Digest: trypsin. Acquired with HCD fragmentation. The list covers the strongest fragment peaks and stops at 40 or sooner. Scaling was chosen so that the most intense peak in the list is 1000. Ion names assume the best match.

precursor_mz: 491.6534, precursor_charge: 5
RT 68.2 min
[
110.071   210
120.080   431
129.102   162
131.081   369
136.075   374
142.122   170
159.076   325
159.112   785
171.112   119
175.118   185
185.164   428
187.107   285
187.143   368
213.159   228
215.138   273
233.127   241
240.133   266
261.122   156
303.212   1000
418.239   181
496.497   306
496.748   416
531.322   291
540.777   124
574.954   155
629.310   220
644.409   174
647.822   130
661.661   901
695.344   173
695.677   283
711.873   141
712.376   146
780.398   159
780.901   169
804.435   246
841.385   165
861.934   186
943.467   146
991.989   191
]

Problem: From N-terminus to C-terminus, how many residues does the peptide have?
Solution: It has 20 residues.

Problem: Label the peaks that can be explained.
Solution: y1 +R at 175.118 | y2 +K at 303.212 | y3 +D at 418.239 | y4 +L at 531.322 | y5 +I at 644.409 | y6 +C(+57.02) at 804.435 | y8 2+ +FE at 540.777 | y10 2+ +VD at 647.822 | y11 2+ +K at 711.873 | y12 2+ +H at 780.398 | y13 2+ +Y at 861.934 | y13 3+ at 574.954 | y14 2+ +Y at 943.467 | y14 3+ at 629.310 | y15 2+ +P at 991.989 | y15 3+ at 661.661 | y16 3+ +T at 695.344 | b2 +AS at 159.076 | b3-H2O at 240.133 | a2 at 131.081 | internal SV-CO at 159.112 | internal VL-CO at 185.164 | internal SV at 187.107 | internal LT-CO at 187.143 | internal VL at 213.159 | internal LT at 215.138 | internal PY-CO at 233.127 | internal PY at 261.122 | imm(H) at 110.071 | imm(F) at 120.080 | imm(Y) at 136.075 | y16 3+ isotope at 695.677 | y11 2+ isotope at 712.376 | y12 2+ isotope at 780.901

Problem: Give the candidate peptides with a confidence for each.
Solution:
1. ASVLTPYYHKVDFEC(+57.02)ILDKR (confident)

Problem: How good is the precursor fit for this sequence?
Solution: The calculated value is m/z 491.6555, and the resulting error is -4.4 ppm.